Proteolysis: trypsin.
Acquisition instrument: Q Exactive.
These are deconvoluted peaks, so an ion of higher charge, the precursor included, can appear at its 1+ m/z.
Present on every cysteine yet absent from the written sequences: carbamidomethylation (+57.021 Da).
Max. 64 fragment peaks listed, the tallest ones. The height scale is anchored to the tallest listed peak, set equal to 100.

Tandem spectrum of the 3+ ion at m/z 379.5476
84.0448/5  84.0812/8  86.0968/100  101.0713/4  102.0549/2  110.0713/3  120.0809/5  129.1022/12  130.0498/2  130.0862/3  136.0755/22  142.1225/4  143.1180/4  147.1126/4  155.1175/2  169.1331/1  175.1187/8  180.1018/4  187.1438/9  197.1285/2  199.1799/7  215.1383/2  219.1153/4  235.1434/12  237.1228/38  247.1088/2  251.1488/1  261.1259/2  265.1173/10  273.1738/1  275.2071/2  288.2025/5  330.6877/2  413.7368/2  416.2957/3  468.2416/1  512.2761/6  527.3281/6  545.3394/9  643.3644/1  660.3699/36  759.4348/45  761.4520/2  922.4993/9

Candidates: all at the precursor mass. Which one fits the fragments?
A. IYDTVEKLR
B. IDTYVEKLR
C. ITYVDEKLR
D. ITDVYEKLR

C
Ion matches (b and y): 6 for A, 6 for B, 11 for C and 8 for D.

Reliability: near certain
Fragment annotation: imm(L/I) at 86.0968, y6 at 759.4348, int. TY-CO at 237.1228, y5 at 660.3699, imm(Y) at 136.0755, int. TY at 265.1173, y4 at 545.3394, y7 at 922.4993, a2 at 187.1438, imm(K-NH3) at 84.0812, y1 at 175.1187, y8^2+ at 512.2761, y4-H2O at 527.3281, imm(E-H2O) at 84.0448, y2 at 288.2025, y3 at 416.2957, int. TY-H2O at 247.1088, imm(E) at 102.0549, b2-H2O at 197.1285, y5^2+ at 330.6877, b2 at 215.1383, y4^2+ at 273.1738